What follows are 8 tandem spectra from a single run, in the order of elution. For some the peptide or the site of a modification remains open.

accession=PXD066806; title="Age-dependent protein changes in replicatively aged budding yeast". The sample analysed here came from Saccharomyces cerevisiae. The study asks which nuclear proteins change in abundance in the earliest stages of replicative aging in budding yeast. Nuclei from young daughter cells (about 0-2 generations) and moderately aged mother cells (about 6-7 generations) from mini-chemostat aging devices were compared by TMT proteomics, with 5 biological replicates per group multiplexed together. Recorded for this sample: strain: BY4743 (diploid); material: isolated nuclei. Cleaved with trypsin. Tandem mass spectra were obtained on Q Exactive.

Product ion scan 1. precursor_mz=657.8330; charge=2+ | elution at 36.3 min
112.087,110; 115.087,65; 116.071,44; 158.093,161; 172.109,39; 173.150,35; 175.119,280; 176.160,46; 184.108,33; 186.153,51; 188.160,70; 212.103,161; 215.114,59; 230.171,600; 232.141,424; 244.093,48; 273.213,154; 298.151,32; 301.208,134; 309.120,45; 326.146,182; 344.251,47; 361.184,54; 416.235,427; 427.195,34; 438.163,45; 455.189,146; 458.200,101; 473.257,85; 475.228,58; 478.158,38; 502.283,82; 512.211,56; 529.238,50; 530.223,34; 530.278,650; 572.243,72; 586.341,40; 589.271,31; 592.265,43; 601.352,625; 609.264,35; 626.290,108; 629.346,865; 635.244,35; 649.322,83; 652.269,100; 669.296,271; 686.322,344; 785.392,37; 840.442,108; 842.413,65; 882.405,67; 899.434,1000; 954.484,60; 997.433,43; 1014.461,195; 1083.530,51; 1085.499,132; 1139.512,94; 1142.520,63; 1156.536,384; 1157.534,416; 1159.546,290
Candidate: [TMT6plex]-ADGGVPNNEGR (very high)
Chemical formula: C50[13C]4H88N17[15N]O20
Calculated monoisotopic mass: 1313.6527 Da
Mass error: -0.9 ppm
Bond coverage: 10 of 10
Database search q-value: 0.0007
Protein match: Alanine--tRNA ligase, mitochondrial (ALA1, P40825)
Position in protein: 339-349
Protein's organism: Saccharomyces cerevisiae
Specificity: one end was not made by the enzyme
Annotated peaks:
m/z 112.087: imm. R-17
m/z 158.093: y1-17
m/z 175.119: y1
m/z 184.108: PN-28 internal
m/z 212.103: PN internal
m/z 215.114: y2-17
m/z 230.171: whole tag
m/z 232.141: y2
m/z 244.093: NE internal
m/z 273.213: a1
m/z 301.208: b1
m/z 326.146: PNN internal
m/z 361.184: y3
m/z 416.235: b2
m/z 455.189: PNNE internal
m/z 458.200: y4-17
m/z 473.257: b3
m/z 475.228: y4
m/z 502.283: a4
m/z 512.211: PNNEG internal
m/z 530.278: b4
m/z 572.243: y5-17
m/z 589.271: y5
m/z 601.352: a5
m/z 629.346: b5
m/z 649.322: parent-17(2+)
m/z 669.296: y6-17
m/z 686.322: y6
m/z 785.392: y7
m/z 840.442: b7
m/z 842.413: y8
m/z 882.405: y9-17
m/z 899.434: y9
m/z 954.484: b8
m/z 997.433: y10-17
m/z 1014.461: y10
m/z 1083.530: b9

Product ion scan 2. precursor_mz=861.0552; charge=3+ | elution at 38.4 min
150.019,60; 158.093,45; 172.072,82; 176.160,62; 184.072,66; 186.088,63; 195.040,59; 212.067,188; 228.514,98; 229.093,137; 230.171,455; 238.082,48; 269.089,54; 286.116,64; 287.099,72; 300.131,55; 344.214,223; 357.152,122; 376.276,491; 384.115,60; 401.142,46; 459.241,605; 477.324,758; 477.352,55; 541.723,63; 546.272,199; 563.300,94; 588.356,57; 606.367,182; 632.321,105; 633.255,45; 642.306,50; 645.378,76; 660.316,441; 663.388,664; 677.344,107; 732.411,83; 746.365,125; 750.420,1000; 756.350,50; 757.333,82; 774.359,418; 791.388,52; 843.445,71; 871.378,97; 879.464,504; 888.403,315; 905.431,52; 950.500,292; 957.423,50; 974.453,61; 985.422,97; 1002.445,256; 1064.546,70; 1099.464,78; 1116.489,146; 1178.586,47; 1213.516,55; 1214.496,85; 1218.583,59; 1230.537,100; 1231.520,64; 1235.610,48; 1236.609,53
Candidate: [TMT6plex]-NDSNNNNNNN[Deamidated]GNNAESGETK[TMT6plex] via the M+1 peak (moderate) / [TMT6plex]-NDSNNNNNN[Deamidated]NGNNAESGETK[TMT6plex] via the M+1 peak (very low)
Protein match: Import motor subunit, mitochondrial (SSC1, P0CS90)
Position in protein: 634-653
Protein's organism: Saccharomyces cerevisiae
Annotated peaks for the leading candidate:
m/z 158.093: NA-28 internal
m/z 172.072: GN internal
m/z 186.088: NA internal
m/z 229.093: NN internal
m/z 230.171: whole tag
m/z 286.116: GNN internal
m/z 287.099: NN[Deamidated]G internal
m/z 300.131: NNA internal
m/z 344.214: b1
m/z 357.152: GNNA internal
m/z 376.276: y1
m/z 401.142: NNN[Deamidated]G internal
m/z 459.241: b2
m/z 477.324: y2
m/z 546.272: b3
m/z 588.356: y3-18
m/z 606.367: y3
m/z 632.321: a4
m/z 642.306: b4-18
m/z 645.378: y4-18
m/z 660.316: b4
m/z 663.388: y4
m/z 732.411: y5-18
m/z 746.365: a5
m/z 750.420: y5
m/z 756.350: b5-18
m/z 757.333: b5-17
m/z 774.359: b5
m/z 871.378: b6-17
m/z 879.464: y6
m/z 888.403: b6
m/z 950.500: y7
m/z 974.453: a7
m/z 985.422: b7-17
m/z 1002.445: b7
m/z 1064.546: y8
m/z 1099.464: b8-17
m/z 1116.489: b8
m/z 1178.586: y9
m/z 1213.516: b9-17
m/z 1218.583: y10-17
m/z 1230.537: b9
m/z 1235.610: y10
m/z 1236.609: y10+i

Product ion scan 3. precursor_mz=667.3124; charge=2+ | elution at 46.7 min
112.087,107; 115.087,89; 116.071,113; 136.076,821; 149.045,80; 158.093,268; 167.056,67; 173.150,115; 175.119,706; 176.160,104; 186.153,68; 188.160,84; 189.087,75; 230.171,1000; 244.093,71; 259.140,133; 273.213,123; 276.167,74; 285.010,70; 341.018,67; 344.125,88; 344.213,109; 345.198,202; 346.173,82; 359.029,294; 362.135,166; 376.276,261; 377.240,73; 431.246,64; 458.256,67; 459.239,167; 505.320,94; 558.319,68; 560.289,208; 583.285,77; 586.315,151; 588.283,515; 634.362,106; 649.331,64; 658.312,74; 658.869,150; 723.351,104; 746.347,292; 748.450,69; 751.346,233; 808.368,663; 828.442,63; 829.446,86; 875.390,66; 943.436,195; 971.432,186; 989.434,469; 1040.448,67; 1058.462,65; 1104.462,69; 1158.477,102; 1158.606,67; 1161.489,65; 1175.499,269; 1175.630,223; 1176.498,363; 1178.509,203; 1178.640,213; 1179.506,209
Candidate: [TMT6plex]-DNEYGYSTR (very high)
Chemical formula: C54[13C]4H85N14[15N]O21
Calculated monoisotopic mass: 1332.6149 Da
Mass error: -3.5 ppm
Bond coverage: 8 of 8
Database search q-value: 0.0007
Specificity: one end was not made by the enzyme
Annotated peaks:
m/z 112.087: imm. R-17
m/z 136.076: imm. Y
m/z 158.093: y1-17
m/z 175.119: y1
m/z 189.087: ST internal
m/z 230.171: whole tag
m/z 244.093: NE internal
m/z 259.140: y2-17
m/z 276.167: y2
m/z 345.198: b1
m/z 346.173: y3-17
m/z 431.246: a2
m/z 459.239: b2
m/z 560.289: a3
m/z 583.285: y5
m/z 588.283: b3
m/z 658.312: parent-18(2+)
m/z 723.351: a4
m/z 746.347: y6
m/z 751.346: b4
m/z 808.368: b5
m/z 875.390: y7
m/z 943.436: a6
m/z 971.432: b6
m/z 989.434: y8
m/z 1040.448: b7-18
m/z 1058.462: b7

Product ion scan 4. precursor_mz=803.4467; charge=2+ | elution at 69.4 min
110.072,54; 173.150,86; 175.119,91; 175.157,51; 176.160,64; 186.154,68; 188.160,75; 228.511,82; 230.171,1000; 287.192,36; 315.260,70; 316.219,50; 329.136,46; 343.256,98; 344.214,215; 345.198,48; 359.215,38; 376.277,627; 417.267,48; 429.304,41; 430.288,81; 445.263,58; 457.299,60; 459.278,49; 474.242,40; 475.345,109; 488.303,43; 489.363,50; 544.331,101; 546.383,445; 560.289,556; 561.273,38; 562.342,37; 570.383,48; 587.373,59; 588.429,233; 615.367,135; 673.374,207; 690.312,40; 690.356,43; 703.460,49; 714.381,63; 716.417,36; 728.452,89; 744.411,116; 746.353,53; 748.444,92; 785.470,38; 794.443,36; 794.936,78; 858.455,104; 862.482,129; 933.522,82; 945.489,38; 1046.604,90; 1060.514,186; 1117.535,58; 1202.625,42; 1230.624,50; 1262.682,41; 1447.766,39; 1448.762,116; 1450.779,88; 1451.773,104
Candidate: [TMT6plex]-NTDLANSDGLK[TMT6plex] (very high)
Chemical formula: C62[13C]8H118N16[15N]2O24
Calculated monoisotopic mass: 1604.8775 Da
Mass error: +0.8 ppm
Bond coverage: 10 of 10
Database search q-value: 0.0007
Protein match: Vacuolar protein sorting-associated protein 1 (VPS1, P21576)
Position in protein: 220-230
Protein's organism: Saccharomyces cerevisiae
Specificity: one end was not made by the enzyme
Annotated peaks:
m/z 230.171: whole tag
m/z 316.219: a1
m/z 344.214: b1
m/z 376.277: y1
m/z 417.267: a2
m/z 445.263: b2
m/z 489.363: y2
m/z 546.383: y3
m/z 560.289: b3
m/z 673.374: b4
m/z 716.417: a5
m/z 744.411: b5
m/z 748.444: y5
m/z 794.443: parent-18(2+)
m/z 794.936: parent-17(2+)
m/z 858.455: b6
m/z 862.482: y6
m/z 933.522: y7
m/z 945.489: b7
m/z 1046.604: y8
m/z 1060.514: b8
m/z 1117.535: b9
m/z 1202.625: a10
m/z 1230.624: b10
m/z 1262.682: y10

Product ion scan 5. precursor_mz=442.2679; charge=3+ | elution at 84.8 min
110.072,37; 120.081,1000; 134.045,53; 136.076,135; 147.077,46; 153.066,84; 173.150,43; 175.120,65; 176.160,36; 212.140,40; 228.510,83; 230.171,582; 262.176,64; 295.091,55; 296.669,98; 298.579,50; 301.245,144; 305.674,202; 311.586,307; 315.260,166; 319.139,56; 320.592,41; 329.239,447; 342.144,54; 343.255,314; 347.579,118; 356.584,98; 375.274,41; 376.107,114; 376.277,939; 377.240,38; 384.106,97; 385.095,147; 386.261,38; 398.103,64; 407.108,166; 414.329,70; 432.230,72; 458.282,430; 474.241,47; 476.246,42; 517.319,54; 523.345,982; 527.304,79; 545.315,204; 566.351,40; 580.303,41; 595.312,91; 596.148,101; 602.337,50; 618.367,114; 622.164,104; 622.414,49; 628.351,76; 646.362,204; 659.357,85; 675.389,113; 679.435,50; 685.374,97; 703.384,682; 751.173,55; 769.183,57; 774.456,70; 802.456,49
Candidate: [TMT6plex]-IDSTGVFK[TMT6plex] (very high)
Chemical formula: C55[13C]8H103N11[15N]2O17
Calculated monoisotopic mass: 1323.7804 Da
Mass error: +1.1 ppm
Bond coverage: 7 of 7
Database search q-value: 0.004
Specificity: one end was not made by the enzyme
Annotated peaks:
m/z 120.081: imm. F
m/z 230.171: whole tag
m/z 262.176: y2(2+)
m/z 315.260: a1
m/z 343.255: b1
m/z 376.277: y1
m/z 458.282: b2
m/z 517.319: a3
m/z 523.345: y2
m/z 527.304: b3-18
m/z 545.315: b3
m/z 618.367: a4
m/z 622.414: y3
m/z 628.351: b4-18
m/z 646.362: b4
m/z 675.389: a5
m/z 679.435: y4
m/z 685.374: b5-18
m/z 703.384: b5
m/z 774.456: a6
m/z 802.456: b6

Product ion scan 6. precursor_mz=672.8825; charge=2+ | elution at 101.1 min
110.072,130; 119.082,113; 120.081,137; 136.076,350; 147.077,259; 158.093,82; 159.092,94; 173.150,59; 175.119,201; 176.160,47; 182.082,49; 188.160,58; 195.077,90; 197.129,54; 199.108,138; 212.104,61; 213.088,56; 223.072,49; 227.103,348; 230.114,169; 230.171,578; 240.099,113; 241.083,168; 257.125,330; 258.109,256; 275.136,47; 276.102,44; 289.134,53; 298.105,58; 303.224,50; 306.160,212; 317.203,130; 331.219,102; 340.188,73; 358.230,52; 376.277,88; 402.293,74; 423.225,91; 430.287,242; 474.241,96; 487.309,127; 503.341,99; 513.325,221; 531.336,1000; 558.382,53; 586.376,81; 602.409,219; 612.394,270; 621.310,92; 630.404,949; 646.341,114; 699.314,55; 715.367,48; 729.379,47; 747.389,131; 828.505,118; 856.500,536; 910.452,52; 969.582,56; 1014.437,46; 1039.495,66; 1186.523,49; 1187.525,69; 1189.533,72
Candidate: [TMT6plex]-SLTVPELTQQ (very high)
Chemical formula: C56[13C]4H102N13[15N]O20
Calculated monoisotopic mass: 1343.7499 Da
Mass error: +0.4 ppm
Bond coverage: 8 of 9
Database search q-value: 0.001
Protein match: Tubulin beta chain (TUB2, P02557)
Position in protein: 283-292
Protein's organism: Saccharomyces cerevisiae
Specificity: one end was not made by the enzyme
Annotated peaks:
m/z 147.077: y1
m/z 197.129: VP internal
m/z 199.108: PE-28 internal
m/z 212.104: TQ-18 internal
m/z 227.103: PE internal
m/z 230.114: TQ internal
m/z 230.171: whole tag
m/z 257.125: y2-18
m/z 258.109: y2-17
m/z 275.136: y2
m/z 317.203: b1
m/z 340.188: PEL internal
m/z 402.293: a2
m/z 430.287: b2
m/z 503.341: a3
m/z 513.325: b3-18
m/z 531.336: b3
m/z 602.409: a4
m/z 612.394: b4-18
m/z 630.404: b4
m/z 715.367: y6
m/z 828.505: a6
m/z 856.500: b6
m/z 969.582: b7

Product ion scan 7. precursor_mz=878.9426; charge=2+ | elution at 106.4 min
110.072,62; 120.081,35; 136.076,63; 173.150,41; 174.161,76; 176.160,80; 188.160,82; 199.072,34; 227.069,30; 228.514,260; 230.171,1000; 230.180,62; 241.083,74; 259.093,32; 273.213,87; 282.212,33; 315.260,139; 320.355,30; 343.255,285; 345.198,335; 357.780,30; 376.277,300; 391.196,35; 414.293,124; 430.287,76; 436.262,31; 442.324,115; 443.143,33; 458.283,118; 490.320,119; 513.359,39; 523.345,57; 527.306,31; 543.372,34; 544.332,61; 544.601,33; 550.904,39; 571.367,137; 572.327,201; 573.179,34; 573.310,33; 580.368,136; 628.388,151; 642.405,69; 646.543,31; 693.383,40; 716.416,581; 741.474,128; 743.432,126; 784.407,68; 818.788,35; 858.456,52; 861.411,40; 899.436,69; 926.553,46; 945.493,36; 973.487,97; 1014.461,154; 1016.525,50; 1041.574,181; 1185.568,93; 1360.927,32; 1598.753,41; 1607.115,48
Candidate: [TMT6plex]-DINPDDDYGFK[TMT6plex] (very high)
Chemical formula: C73[13C]8H119N15[15N]2O26
Calculated monoisotopic mass: 1755.8721 Da
Mass error: -0.8 ppm
Bond coverage: 9 of 10
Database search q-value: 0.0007
Protein match: Fatty acid synthase subunit beta (FAS1, P07149)
Position in protein: 534-544
Protein's organism: Saccharomyces cerevisiae
Specificity: one end was not made by the enzyme
Annotated peaks:
m/z 120.081: imm. F
m/z 136.076: imm. Y
m/z 230.171: whole tag
m/z 345.198: b1
m/z 376.277: y1
m/z 430.287: a2
m/z 443.143: PDDD internal
m/z 458.283: b2
m/z 523.345: y2
m/z 544.332: a3
m/z 572.327: b3
m/z 580.368: y3
m/z 743.432: y4
m/z 784.407: b5
m/z 858.456: y5
m/z 899.436: b6
m/z 973.487: y6
m/z 1014.461: b7
m/z 1185.568: y8

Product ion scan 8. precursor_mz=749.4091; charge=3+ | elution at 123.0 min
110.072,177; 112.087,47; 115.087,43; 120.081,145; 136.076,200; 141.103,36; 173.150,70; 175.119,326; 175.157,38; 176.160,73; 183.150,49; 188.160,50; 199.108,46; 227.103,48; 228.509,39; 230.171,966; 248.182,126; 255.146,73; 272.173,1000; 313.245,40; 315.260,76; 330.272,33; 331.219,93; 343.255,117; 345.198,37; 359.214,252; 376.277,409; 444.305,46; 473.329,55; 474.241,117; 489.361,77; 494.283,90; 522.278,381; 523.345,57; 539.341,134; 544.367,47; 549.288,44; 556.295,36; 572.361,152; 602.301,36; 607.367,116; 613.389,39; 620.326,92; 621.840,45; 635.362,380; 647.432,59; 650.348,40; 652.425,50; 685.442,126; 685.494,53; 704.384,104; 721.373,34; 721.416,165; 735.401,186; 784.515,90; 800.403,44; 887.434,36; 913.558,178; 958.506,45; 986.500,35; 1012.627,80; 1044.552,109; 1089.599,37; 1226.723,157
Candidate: [TMT6plex]-EDVFEYK[TMT6plex]DDSAIK[TMT6plex] (low)
Annotated peaks:
m/z 120.081: imm. F
m/z 136.076: imm. Y
m/z 230.171: whole tag
m/z 331.219: a1
m/z 359.214: b1
m/z 376.277: y1
m/z 474.241: b2
m/z 489.361: y2
m/z 647.432: y4
m/z 800.403: b9(2+)